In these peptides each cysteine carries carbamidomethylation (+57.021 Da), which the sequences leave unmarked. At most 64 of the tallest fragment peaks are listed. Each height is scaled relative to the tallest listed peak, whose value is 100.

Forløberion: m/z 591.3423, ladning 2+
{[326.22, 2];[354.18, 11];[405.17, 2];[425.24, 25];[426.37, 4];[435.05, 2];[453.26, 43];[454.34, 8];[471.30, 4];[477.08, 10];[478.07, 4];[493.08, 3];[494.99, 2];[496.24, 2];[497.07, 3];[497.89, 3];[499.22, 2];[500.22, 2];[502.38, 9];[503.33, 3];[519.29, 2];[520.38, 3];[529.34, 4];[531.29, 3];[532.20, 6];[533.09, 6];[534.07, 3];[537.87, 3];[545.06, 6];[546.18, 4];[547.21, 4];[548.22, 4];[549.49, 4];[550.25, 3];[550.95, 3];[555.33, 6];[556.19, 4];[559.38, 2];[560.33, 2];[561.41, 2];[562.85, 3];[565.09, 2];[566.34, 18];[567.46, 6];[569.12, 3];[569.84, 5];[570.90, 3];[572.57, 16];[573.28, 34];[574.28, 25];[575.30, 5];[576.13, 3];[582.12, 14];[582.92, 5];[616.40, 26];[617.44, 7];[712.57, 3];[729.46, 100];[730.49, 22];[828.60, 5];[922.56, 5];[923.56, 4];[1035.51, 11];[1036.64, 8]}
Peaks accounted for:
502.38 → y4
616.40 → y5 +N
729.46 → y6 +L
828.60 → y7 +V
354.18 → b3 +[Gln->pyro-Glu]-QEL
453.26 → b4 +V
566.34 → b5 +L
922.56 → b8 +NEL
1035.51 → b9 +I
326.22 → a3
425.24 → a4
582.12 → parent-H2O^2
454.34 → b4 M+1
503.33 → y4 M+1
567.46 → b5 M+1
617.44 → y5 M+1
730.49 → y6 M+1
1036.64 → b9 M+1
Candidates:
- [Gln->pyro-Glu]-QELVLNELIK	almost certain
Modified residues: cyclisation to pyroglutamate on the N-terminus
Backbone bonds with an ion: 6 of 9
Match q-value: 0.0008
Protein: HAUS augmin-like complex subunit 3 (Haus3, Q8QZX2)
Precursor neutral mass: 1180.670 Da
Residues the ladder does not order: Q1-L3, E7-L8

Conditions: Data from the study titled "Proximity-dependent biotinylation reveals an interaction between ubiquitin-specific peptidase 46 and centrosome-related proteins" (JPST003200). Derived from Mus musculus. Recorded for this sample: strain: Neuro2a; material: cells; treatment: biotin; extract: streptavidin pull-down, SDS-PAGE gel slice, in-gel trypsin digest; method: nanoLC C18, LTQ-Orbitrap Velos Pro, data-dependent CID. Protease for the digest: trypsin. Fragment tolerance: 0.5 m/z.